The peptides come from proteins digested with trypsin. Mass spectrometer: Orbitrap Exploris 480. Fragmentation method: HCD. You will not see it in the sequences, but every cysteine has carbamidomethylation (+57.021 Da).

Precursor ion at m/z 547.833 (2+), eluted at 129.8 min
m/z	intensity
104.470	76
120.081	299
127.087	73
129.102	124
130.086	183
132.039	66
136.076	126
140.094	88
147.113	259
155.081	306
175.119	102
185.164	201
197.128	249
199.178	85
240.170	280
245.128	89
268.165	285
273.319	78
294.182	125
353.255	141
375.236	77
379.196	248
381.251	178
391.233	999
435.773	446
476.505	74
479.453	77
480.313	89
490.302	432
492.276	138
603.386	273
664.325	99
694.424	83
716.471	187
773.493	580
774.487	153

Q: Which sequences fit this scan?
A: (pyro)-QLPGLIVPFK
Confidence: 99%
Not ruled out: none in contention

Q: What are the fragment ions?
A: 120.081 is imm. F, 127.087 is internal PG-CO, 129.102 is y1-H2O, 130.086 is y1-NH3, 147.113 is y1, 155.081 is internal PG, 197.128 is a2, 245.128 is internal PF, 268.165 is internal LPG, 294.182 is y2, 379.196 is b4, 381.251 is internal LPGL, 391.233 is y3, 435.773 is y8(2+), 490.302 is y4, 492.276 is b5, 603.386 is y5, 716.471 is y6, 773.493 is y7

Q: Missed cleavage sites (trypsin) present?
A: Zero missed sites.

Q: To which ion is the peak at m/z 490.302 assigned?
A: You are looking at y4 at m/z 490.302, which corresponds to the last 4 residues (VPFK), charge 1+.